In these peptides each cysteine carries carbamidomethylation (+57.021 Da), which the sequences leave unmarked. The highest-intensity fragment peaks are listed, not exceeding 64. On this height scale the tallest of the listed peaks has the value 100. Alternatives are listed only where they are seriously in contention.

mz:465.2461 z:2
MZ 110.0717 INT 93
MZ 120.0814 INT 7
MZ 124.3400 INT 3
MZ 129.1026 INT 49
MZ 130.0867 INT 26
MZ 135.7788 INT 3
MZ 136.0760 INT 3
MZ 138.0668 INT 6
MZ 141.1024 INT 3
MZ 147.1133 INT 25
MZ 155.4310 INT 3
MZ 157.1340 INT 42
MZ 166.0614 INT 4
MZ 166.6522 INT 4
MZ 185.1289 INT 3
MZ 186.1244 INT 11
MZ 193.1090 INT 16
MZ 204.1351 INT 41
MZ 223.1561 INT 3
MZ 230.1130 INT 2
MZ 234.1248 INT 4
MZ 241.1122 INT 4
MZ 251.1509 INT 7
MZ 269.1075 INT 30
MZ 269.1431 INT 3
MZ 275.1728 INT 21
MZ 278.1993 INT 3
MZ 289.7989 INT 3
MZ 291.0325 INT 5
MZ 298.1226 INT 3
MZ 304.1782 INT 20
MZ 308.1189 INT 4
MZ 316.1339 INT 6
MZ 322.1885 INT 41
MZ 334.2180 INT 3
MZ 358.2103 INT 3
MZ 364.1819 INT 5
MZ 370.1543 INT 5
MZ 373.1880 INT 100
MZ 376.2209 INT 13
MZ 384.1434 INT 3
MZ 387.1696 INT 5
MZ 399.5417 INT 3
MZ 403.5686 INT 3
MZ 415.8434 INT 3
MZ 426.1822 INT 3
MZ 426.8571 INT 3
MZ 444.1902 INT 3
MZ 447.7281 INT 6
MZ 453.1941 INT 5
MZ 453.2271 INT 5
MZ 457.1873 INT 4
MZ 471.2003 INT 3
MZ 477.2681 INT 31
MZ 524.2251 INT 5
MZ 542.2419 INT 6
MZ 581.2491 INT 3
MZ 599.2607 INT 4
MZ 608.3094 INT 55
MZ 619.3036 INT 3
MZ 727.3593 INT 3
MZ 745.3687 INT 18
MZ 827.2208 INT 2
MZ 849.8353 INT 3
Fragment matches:
ion	m/z
y1 +K	147.1133
y2 +G	204.1351
y3 +A	275.1728
y4 +T	376.2209
y5 +T	477.2681
y6 +M	608.3094
y7 +H	745.3687
y7 2+	373.1880
b2 +AL	185.1289
b3 +H	322.1885
b4 +M	453.2271
y1-H2O	129.1026
y1-NH3	130.0867
y2-H2O	186.1244
y4-H2O	358.2103
y7-H2O	727.3593
y7-H2O 2+	364.1819
b3-H2O	304.1782
a2	157.1340
internal LH-CO	223.1561
internal TAG	230.1130
internal HM-CO	241.1122
internal LH	251.1509
internal HM	269.1075
internal HMT	370.1543
internal HMTT	471.2003
Imm-H	110.0717
Shortlist:
#1 ALHMTTAGK - 99%
Modified residues: none; Theoretical neutral mass: 928.4800 Da; Precursor error: -2.6 ppm; Backbone bonds with an ion: 7 of 8; Protein: Recoverin (RCVRN, P35243); Stretches of unproven order: A1-L2

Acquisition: The sample analysed here came from Homo sapiens. Fragmentation = HCD.